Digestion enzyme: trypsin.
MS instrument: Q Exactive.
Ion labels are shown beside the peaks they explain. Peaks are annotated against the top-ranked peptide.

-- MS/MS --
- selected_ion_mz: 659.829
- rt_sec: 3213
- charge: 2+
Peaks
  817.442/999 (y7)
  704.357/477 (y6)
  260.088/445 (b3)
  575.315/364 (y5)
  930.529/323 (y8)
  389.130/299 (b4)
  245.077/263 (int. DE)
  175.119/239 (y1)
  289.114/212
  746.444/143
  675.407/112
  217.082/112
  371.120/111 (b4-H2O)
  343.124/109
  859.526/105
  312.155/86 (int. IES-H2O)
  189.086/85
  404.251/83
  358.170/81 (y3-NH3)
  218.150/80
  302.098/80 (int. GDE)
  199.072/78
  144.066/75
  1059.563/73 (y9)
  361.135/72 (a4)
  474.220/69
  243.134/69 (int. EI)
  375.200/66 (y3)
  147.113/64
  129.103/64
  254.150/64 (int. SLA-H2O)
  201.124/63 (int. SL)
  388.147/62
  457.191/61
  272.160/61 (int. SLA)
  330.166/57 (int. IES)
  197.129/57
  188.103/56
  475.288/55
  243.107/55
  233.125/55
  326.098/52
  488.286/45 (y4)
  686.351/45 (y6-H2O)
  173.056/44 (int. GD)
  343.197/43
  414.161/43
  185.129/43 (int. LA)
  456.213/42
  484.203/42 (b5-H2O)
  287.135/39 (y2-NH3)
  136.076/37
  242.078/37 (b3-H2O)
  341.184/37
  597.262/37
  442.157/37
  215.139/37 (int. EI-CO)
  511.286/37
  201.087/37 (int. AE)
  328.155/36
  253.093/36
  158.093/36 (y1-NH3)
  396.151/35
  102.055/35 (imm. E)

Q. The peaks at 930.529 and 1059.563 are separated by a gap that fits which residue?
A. The step is 129.034; glutamate (E) has residue mass 129.043 and matches it.

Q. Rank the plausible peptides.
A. SGDEIIESLAER [very high, 99%]
Probably mixed in: DTNGAIASLASVAK (2+), giving y1 (147.11), b2 (217.08), y2 (218.15), b4 (388.15), y4 (404.25), y5 (475.29), y7 (675.41), y8 (746.44), y9 (859.53)